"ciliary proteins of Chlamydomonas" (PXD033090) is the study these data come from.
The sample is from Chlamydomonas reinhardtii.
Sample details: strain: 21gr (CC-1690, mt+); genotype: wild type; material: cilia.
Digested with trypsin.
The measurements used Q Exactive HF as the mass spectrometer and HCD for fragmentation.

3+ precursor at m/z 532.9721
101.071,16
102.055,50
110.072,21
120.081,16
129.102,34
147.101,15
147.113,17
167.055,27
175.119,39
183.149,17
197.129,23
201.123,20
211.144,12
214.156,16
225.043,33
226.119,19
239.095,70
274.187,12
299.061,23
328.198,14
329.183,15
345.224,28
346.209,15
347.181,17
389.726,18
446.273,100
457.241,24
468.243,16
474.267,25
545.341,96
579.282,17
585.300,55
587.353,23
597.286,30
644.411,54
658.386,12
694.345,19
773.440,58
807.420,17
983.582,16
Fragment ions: 175.119 (y(1)), 274.187 (y(2)), 345.224 (y(3)), 446.273 (y(4)), 545.341 (y(5)), 644.411 (y(6)), 983.582 (y(9)), 328.198 (y(3)-NH3), 468.243 (b(4)-NH3), 597.286 (b(5)-NH3), 694.345 (b(6)-NH3), 347.181 (b(6)-H2O++), 807.420 (b(7)-NH3), 101.071 (a(1)), 214.156 (a(2)), 329.183 (a(3)), 183.149 (internal PL-CO), 201.123 (internal VT), 211.144 (internal PL), 102.055 (imm. E)
Best hit: QLDKEPLEVVTAVR (99%)
Mods: none
Elemental formula: C70H121N19O23
Calculated monoisotopic mass: 1595.8883 Da
Cleavages seen: 7 of 13
Protein match: Dynein axonemal heavy chain 7 (CHLRE_05g244250v5, A0A2K3DSC5)
Taxon: Chlamydomonas reinhardtii
Measured neutral mass: 1595.894 Da
Order not shown by the fragments: Q1-E5, P6-E8
Probably mixed in: NKLNDLEDALQQAK (3+, m/z 533.95): 147.113 (y(1)), 346.209 (y(3)), 474.267 (y(4)), 585.300 (b(5)), 587.353 (y(5)), 658.386 (y(6))